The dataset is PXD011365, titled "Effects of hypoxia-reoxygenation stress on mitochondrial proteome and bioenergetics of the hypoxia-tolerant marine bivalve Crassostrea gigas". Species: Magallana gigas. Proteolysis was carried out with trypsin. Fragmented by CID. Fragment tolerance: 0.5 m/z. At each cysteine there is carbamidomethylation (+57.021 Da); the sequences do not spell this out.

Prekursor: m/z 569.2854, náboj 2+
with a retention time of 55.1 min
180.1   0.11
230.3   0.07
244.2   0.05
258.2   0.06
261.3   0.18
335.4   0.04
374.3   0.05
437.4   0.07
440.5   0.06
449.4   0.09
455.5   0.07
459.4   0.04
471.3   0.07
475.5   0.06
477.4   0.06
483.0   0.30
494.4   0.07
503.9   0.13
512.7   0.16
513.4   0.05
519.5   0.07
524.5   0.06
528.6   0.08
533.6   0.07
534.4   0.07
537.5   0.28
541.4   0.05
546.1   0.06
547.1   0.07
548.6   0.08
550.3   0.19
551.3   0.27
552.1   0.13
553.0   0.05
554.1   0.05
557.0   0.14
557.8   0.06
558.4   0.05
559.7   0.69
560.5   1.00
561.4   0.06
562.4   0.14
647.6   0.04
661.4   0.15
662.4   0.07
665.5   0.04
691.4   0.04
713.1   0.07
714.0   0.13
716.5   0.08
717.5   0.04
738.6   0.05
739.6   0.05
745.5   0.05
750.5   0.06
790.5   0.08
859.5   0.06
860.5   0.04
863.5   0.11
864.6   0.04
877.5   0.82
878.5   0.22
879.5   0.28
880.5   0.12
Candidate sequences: {"LM(+15.99)SEVLNGMK": 0.99}
Elemental formula: C47H84N12O16S2; Explained intensity: 37%; Bond coverage: 6 of 9; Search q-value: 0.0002; Stretches of unproven order: L1-M2, G8-K10
Annotation:
180.1   0.11 none
230.3   0.07 none
244.2   0.05 none
258.2   0.06 none
261.3   0.18 b2+
335.4   0.04 y3+
374.3   0.05 none
437.4   0.07 none
440.5   0.06 none
449.4   0.09 y4+
455.5   0.07 none
459.4   0.04 none
471.3   0.07 none
475.5   0.06 none
477.4   0.06 b4+
483.0   0.30 none
494.4   0.07 none
503.9   0.13 y9-H2O++
512.7   0.16 none
513.4   0.05 none
519.5   0.07 none
524.5   0.06 none
528.6   0.08 none
533.6   0.07 none
534.4   0.07 none
537.5   0.28 none
541.4   0.05 none
546.1   0.06 none
547.1   0.07 none
548.6   0.08 none
550.3   0.19 none
551.3   0.27 none
552.1   0.13 none
553.0   0.05 none
554.1   0.05 none
557.0   0.14 none
557.8   0.06 none
558.4   0.05 none
559.7   0.69 none
560.5   1.00 precursor-H2O++
561.4   0.06 none
562.4   0.14 y5+
647.6   0.04 none
661.4   0.15 y6+
662.4   0.07 y6+ isotope
665.5   0.04 none
691.4   0.04 none
713.1   0.07 none
714.0   0.13 none
716.5   0.08 none
717.5   0.04 none
738.6   0.05 none
739.6   0.05 none
745.5   0.05 none
750.5   0.06 none
790.5   0.08 y7+
859.5   0.06 y8-H2O+
860.5   0.04 none
863.5   0.11 none
864.6   0.04 none
877.5   0.82 y8+
878.5   0.22 y8+ isotope
879.5   0.28 none
880.5   0.12 none